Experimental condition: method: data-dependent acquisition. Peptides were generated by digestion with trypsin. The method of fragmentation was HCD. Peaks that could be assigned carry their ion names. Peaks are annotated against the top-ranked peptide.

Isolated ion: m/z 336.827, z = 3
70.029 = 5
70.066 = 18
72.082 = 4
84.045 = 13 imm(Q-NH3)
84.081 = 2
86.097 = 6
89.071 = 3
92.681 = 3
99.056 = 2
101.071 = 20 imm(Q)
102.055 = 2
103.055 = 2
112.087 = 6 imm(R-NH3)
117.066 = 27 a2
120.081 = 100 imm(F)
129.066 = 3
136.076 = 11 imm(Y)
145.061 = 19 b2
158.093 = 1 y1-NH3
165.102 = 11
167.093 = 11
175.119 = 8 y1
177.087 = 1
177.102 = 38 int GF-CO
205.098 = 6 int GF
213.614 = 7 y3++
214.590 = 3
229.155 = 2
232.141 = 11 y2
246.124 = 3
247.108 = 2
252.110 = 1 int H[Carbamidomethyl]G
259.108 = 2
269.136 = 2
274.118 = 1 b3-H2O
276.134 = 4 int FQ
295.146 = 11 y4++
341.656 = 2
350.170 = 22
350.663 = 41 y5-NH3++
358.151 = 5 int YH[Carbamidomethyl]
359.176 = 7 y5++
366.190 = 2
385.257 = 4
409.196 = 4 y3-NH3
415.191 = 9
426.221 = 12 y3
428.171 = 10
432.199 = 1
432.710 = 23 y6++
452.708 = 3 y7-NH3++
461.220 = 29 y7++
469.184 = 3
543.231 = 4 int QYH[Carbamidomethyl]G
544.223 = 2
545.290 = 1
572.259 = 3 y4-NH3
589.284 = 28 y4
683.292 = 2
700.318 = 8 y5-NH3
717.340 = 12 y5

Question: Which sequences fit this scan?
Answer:
1) SGFQYH[Carbamidomethyl]GR, 90%

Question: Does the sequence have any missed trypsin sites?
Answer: Missed cleavages: none.